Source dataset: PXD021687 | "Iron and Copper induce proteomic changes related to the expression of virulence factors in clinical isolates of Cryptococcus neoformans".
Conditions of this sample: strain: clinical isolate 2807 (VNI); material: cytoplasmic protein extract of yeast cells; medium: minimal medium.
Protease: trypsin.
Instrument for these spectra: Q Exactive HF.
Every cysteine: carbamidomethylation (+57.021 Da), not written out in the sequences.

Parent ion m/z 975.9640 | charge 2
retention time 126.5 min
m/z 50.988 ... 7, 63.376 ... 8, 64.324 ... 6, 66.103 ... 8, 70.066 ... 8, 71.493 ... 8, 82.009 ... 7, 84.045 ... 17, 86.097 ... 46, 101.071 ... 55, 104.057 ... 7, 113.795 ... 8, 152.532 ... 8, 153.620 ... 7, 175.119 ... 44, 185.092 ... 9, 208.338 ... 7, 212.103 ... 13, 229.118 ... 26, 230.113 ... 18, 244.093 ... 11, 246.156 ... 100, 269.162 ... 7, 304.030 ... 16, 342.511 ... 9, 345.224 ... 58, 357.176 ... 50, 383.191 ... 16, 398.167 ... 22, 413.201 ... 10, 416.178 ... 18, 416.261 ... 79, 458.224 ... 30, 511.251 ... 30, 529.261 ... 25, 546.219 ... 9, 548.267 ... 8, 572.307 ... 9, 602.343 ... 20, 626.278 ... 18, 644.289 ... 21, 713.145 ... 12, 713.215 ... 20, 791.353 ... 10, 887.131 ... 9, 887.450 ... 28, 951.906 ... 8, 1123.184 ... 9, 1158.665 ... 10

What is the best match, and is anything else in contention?
LDQTADFLCGPMWAVAR, probability 99%

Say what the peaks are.
| m/z | ion |
|---|---|
| 246.156 | y2 |
| 416.261 | y4 |
| 345.224 | y3 |
| 101.071 | immonium Q |
| 357.176 | b3 |
| 86.097 | immonium L/I |
| 175.119 | y1 |
| 511.251 | b5-H2O |
| 458.224 | b4 |
| 887.450 | y8 |
| 229.118 | b2 |
| 529.261 | b5 |
| 644.289 | b6 |
| 602.343 | y5 |
| 416.178 | DQTA internal |
| 626.278 | b6-H2O |
| 230.113 | QT internal |
| 84.045 | immonium Q-NH3 |
| 212.103 | QT-H2O internal |
| 244.093 | DQ internal |
| 791.353 | b7 |
| 70.066 | immonium P |

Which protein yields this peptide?
ATP-citrate synthase (CNAG_04640, J9W0K1), residues 243 to 259.

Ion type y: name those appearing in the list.
y1, y2, y3, y4, y5 and y8.